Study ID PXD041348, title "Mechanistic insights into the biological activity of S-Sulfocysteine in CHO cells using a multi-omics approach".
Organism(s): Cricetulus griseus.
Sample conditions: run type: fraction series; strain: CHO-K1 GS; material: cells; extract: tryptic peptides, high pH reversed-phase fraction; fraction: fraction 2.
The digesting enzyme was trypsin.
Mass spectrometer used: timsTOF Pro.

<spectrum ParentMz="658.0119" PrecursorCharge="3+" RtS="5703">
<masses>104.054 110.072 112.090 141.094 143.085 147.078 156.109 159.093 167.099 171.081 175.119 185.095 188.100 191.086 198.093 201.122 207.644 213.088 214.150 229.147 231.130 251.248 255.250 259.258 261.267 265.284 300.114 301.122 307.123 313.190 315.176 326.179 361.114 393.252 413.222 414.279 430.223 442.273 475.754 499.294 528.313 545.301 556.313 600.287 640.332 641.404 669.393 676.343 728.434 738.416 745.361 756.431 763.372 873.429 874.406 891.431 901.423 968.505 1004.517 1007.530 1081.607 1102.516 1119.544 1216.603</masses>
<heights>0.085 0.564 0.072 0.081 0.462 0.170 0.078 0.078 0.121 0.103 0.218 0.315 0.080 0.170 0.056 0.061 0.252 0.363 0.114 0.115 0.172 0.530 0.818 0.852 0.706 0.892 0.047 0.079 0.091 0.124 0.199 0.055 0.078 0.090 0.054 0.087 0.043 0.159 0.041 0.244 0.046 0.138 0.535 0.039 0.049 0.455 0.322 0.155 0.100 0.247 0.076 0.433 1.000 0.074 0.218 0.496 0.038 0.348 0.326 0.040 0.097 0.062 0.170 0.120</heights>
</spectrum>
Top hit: [TMTpro]-HGGLSPDLQSMEQIR
Match probability: 99%
Mods: a TMTpro tag on the N-terminus; Mass error: -1.5 ppm; Cleavages seen: 12 of 14; Termini: one end was not made by the enzyme; Stretches of unproven order: E12-I14
Labelled peaks: 763.37 y6 | 110.07 imm H | 556.31 b3 | 891.43 y7 | 641.40 a4 | 756.43 b5 | 213.09 int(PD) | 968.51 b7 | 1004.52 y8 | 669.39 b4 | 738.42 b5-H2O | 499.29 b2 | 874.41 y7-NH3 | 175.12 y1 | 1119.54 y9 | 442.27 b1 | 676.34 y5 | 545.30 y4 | 1216.60 y10 | 728.43 a5 | 1081.61 b8 | 414.28 a1 | 104.05 imm M | 745.36 y6-H2O | 873.43 y7-H2O | 1102.52 y9-NH3 | 201.12 int(LS) | 640.33 b10-NH3++ | 528.31 a3 | 475.75 b7-H2O++ | 600.29 y10-NH3++